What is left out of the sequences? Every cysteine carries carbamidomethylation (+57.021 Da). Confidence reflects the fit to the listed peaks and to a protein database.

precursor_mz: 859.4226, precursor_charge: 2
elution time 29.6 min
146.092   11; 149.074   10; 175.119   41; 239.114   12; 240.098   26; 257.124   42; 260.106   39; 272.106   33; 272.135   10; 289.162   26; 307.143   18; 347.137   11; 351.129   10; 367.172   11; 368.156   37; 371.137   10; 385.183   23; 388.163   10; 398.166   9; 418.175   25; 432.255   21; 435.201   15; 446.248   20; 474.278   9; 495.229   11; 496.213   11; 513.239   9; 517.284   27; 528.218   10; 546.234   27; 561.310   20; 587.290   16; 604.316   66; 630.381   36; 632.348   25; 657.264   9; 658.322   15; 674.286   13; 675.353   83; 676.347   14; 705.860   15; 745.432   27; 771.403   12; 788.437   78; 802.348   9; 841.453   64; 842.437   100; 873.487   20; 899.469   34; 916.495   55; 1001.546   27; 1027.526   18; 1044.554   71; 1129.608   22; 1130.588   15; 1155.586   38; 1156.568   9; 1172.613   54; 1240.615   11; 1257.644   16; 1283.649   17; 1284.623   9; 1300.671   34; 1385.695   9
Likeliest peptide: ASMQQQQQLASARN[+0.9840]R - about even, 55% or ASMQQQQQLASAR[+0.9840]NR - about even, 45%
Same sequence; the site is what is uncertain.
Measured neutral mass: 1716.831 Da
Matched peaks (top candidate): 175.119 -> y1 | 257.124 -> int QQ | 260.106 -> int MQ | 272.106 -> b3-18 | 272.135 -> y2-18 | 347.137 -> int SMQ | 385.183 -> int QQQ | 388.163 -> int MQQ | 418.175 -> b4 | 446.248 -> y3 | 513.239 -> int QQQQ | 517.284 -> y4 | 528.218 -> b5-18 | 546.234 -> b5 | 587.290 -> y5-17 | 604.316 -> y5 | 657.264 -> b6-17 | 658.322 -> y6-17 | 674.286 -> b6 | 675.353 -> y6 | 771.403 -> y7-17 | 788.437 -> y7 | 802.348 -> b7 | 899.469 -> y8-17 | 916.495 -> y8 | 1027.526 -> y9-17 | 1044.554 -> y9 | 1155.586 -> y10-17 | 1172.613 -> y10 | 1283.649 -> y11-17 | 1300.671 -> y11

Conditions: This sample is of Homo sapiens origin. Protein cleavage by trypsin. The method of fragmentation was HCD.